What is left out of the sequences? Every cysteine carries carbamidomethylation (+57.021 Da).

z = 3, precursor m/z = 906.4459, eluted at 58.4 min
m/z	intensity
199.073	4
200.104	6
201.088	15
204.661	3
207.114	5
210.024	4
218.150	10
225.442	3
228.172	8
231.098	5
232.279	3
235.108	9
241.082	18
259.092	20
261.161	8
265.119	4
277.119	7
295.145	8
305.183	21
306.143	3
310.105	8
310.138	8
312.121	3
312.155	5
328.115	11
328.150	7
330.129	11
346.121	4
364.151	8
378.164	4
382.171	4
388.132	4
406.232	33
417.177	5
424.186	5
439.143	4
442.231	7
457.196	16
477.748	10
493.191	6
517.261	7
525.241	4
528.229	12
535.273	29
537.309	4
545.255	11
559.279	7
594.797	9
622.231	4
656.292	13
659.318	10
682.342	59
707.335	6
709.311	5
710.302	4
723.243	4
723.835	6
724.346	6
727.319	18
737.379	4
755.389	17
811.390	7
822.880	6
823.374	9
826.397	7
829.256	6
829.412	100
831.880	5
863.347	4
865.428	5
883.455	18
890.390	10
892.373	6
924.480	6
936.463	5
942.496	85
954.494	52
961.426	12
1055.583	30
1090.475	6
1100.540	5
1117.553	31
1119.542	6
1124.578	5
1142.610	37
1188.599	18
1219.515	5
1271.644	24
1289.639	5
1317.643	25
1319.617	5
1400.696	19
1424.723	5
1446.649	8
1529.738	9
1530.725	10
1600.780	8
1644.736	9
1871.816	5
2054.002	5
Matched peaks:
y2: 218.150
y3: 305.183
y4: 406.232
y5: 535.273
y6: 682.342
y7: 829.412
y8: 942.496
y9: 1055.583
y10: 1142.610
y11: 1271.644
y12: 1400.696
y13: 1529.738
y14: 1600.780
b2: 228.172
b7: 755.389
b8: 883.455
b8++: 442.231
b9: 954.494
b9++: 477.748
b10: 1117.553
b10++: 559.279
b11: 1188.599
b11++: 594.797
b12: 1317.643
b12++: 659.318
b13++: 723.835
b15++: 831.880
y5-H2O: 517.261
y7-H2O: 811.390
y8-H2O: 924.480
b5-H2O: 537.309
b7-H2O: 737.379
b10-NH3: 1100.540
b15-H2O: 1644.736
b15-H2O++: 822.880
b15-NH3++: 823.374
a12: 1289.639
int. AQ: 200.104
int. EA: 201.088
int. AY-CO: 207.114
int. TE: 231.098
int. AY: 235.108
int. EE-H2O: 241.082
int. EE: 259.092
int. LF: 261.161
int. FE: 277.119
int. FF: 295.145
int. AYA: 306.143
int. PTE-H2O: 310.138
int. EEA-H2O: 312.121
int. PTE: 328.150
int. EEA: 330.129
int. YAE: 364.151
int. FET: 378.164
int. FFE: 424.186
int. PTEE: 457.196
int. YAEE: 493.191
int. PTEEA: 528.229
int. PTEEAQ: 656.292
Potential peptides: {"KVPTEEAQAYAEEESLLFFETSAK": "99%"}
PTMs: none
Matched intensity: 79%
Species: Gibberella zeae
Measured neutral mass: 2716.316 Da
Order not shown by the fragments: K1-V2, P3-A7, A23-K24

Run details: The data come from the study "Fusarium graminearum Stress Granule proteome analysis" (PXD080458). The sample material stems from Fusarium graminearum. Experimental condition: extract: stress granule-enriched fraction. Digestion: trypsin. Spectra were acquired on Q Exactive.